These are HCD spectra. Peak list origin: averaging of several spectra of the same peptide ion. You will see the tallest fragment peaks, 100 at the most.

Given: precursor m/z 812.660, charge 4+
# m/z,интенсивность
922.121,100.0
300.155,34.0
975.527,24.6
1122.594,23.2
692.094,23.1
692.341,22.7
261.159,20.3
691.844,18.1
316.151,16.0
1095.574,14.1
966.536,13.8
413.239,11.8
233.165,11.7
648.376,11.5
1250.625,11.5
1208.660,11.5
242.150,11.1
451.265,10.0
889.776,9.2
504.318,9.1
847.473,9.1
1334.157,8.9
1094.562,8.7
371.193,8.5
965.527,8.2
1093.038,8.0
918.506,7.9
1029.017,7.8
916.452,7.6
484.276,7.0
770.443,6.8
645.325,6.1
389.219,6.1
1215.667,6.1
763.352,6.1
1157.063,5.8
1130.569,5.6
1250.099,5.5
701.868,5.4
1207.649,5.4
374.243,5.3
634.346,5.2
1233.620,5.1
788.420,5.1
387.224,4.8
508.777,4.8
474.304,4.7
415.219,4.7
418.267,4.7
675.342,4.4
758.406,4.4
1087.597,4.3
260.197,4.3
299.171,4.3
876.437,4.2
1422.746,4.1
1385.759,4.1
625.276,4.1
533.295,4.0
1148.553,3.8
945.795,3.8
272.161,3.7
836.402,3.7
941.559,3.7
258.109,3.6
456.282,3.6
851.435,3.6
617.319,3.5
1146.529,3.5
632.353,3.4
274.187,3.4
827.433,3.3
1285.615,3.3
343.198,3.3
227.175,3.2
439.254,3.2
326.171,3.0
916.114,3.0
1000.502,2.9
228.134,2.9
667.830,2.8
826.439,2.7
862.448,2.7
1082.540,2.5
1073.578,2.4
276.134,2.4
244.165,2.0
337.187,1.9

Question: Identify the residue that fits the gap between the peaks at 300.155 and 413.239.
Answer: That is a gap of 113.084, so it matches leucine or isoleucine (L/I) (residue mass 113.084).

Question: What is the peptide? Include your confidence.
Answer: DALLAPPAWQEGGSMAHLLGTDDVGRDVLSR
Chance of being right: 99%

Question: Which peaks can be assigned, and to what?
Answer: 272.161 a3, 300.155 b3, 337.187 APPA internal, 413.239 b4, 415.219 DVLS internal, 451.265 y8²⁺, 456.282 a5, 474.304 y4, 484.276 b5, 508.777 y9²⁺, 645.325 y12²⁺, 701.868 y13²⁺, 758.406 y14²⁺, 862.448 y16²⁺, 889.776 y25³⁺, 922.121 y26³⁺, 945.795 y27³⁺, 1093.038 y21²⁺, 1148.553 y22-NH3²⁺, 1157.063 y22²⁺, 1250.099 y23²⁺, 1285.615 y24²⁺, 1334.157 y25²⁺

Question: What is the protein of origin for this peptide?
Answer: Dipeptide transport system permease protein DppC (dppC, P0AEG1), residues 63 to 93.

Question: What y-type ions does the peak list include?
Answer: y4, y8, y9, y12, y13, y14, y16, y21, y22, y23, y24, y25, y26 and y27.

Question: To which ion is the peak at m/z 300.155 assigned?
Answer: The ion b3 accounts for m/z 300.155: the first 3 residues (DAL), charge 1+.